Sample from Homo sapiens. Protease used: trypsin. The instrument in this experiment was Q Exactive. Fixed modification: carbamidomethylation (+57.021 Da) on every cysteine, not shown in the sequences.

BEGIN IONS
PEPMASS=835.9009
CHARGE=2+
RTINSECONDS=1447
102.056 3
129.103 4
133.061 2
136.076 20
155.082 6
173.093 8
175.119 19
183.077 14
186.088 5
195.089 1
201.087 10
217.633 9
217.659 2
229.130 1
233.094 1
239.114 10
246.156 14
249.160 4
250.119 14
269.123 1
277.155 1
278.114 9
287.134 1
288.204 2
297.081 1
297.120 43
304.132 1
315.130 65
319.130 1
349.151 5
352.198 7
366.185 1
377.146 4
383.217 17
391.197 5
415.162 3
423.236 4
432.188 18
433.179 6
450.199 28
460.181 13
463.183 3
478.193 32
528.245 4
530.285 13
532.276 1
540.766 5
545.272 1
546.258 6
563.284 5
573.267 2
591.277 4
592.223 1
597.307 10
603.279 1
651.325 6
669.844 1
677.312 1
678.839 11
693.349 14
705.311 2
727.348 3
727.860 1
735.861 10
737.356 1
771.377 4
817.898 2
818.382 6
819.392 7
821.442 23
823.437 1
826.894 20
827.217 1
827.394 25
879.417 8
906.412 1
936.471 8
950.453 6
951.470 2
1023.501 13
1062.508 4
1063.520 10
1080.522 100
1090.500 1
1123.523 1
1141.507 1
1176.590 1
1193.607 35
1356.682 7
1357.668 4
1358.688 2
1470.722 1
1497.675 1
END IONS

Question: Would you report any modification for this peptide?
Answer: No modifications to list.

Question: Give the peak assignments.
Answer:
175.119 y1
246.156 y2
383.217 y3
530.285 y4
693.349 y5
821.442 y6
936.471 y7
1023.501 y8
1080.522 y9
540.766 y9 2+
1193.607 y10
597.307 y10 2+
1356.682 y11
678.839 y11 2+
1470.722 y12
735.861 y12 2+
771.377 y13 2+
201.087 b2
315.130 b3
478.193 b4
591.277 b5
1141.507 b10
229.130 y2-NH3
366.185 y3-NH3
1062.508 y9-H2O
1176.590 y10-NH3
727.348 y12-NH3 2+
183.077 b2-H2O
297.120 b3-H2O
460.181 b4-H2O
573.267 b5-H2O
102.056 a1
173.093 a2
287.134 a3
450.199 a4
563.284 a5
826.894 parent-H2O 2+
827.394 parent-NH3 2+
186.088 int AN
249.160 int YI-CO
250.119 int NY-CO
277.155 int YI
278.114 int NY
349.151 int ANY
391.197 int NYI
136.076 immonium Y

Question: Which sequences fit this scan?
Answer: EANYIGSDKYFHAR (99%)

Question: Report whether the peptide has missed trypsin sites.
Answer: Total missed: 1 (after K9).

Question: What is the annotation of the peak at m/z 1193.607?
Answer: For m/z 1193.607, the assignment is y10: the last 10 residues (IGSDKYFHAR), charge 1+.

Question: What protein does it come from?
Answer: Serum amyloid A-1 protein (SAA1, P0DJI8), residues 44 to 57; it is shared, with other genes numbering 1.

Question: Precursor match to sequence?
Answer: The m/z should be 835.8997 in theory, so the error is +1.4 ppm.